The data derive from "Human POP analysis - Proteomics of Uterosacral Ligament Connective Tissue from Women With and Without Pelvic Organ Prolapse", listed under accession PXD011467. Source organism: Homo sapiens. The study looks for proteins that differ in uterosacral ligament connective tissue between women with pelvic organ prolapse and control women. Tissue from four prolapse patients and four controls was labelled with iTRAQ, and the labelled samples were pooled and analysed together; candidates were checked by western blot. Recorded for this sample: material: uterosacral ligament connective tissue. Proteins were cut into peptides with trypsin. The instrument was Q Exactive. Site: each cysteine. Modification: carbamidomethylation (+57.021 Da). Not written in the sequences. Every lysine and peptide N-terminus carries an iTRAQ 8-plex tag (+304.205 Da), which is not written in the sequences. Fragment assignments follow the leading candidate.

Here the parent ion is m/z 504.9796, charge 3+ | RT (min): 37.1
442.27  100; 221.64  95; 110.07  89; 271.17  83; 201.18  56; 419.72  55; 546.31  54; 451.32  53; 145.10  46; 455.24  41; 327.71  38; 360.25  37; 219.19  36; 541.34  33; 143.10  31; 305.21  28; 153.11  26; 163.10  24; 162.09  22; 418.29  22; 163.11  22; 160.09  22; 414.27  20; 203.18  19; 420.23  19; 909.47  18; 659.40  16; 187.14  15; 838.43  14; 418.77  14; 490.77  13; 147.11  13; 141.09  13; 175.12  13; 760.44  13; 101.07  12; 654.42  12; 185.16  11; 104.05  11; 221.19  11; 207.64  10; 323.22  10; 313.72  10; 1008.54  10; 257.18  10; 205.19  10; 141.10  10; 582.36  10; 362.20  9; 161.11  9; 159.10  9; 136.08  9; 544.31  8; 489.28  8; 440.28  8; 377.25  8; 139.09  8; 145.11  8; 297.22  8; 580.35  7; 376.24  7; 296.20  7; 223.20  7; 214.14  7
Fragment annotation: y1 +K (451.32), y4 +DPP (760.44), b2 +VH (541.34), b2²⁺ (271.17), b4²⁺ +VI (377.25), H immonium (110.07), tag ion (305.21)
Best hit: VHVIDPPK (favoured, 65%) or HVVIDPPK (outside chance, 10%) or VHIVDPPK (outside chance, 10%)
Neutral mass: 1511.917 Da